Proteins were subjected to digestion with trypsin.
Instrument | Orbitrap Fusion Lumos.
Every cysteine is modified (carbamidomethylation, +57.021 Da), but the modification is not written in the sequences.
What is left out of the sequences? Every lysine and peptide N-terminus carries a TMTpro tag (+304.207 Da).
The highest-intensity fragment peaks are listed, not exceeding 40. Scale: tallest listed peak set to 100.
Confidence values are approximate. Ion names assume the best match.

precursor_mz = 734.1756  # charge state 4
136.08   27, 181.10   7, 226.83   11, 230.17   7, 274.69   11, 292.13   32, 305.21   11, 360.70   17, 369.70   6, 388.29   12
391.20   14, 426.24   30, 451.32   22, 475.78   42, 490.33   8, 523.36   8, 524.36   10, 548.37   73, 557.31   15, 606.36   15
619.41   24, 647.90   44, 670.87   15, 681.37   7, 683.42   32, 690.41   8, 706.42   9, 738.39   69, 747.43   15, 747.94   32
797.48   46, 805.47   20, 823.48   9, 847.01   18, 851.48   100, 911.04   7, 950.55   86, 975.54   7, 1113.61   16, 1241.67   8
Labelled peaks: b6 = 851.48 | b7 = 950.55 | y2 = 548.37 | b5 = 738.39 | y10²⁺ = 797.48 | y7²⁺ = 647.90 | y8²⁺ = 683.42 | y9²⁺ = 747.94 | int(YQ) = 292.13 | imm Y = 136.08 | y3 = 619.41 | y1 = 451.32 | y5 = 805.47 | y11²⁺ = 847.01 | b8 = 1113.61 | int(VYQ) = 391.20 | y2²⁺ = 274.69 | tag ion = 305.21 | a6 = 823.48 | int(EAGK) = 690.41 | int(GK) = 490.33 | b9 = 1241.67 | y12²⁺ = 911.04 | b4 = 681.37
Top candidate: TSSTGLVYQVVEAGKGEAPK, probability 0.99
PTMs: only the fixed ones
Chemical formula: C112[13C]21H220N26[15N]6O40
Explained intensity: 76%
Bonds covered: 14 of 19
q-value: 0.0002
Observed mass: 2932.673 Da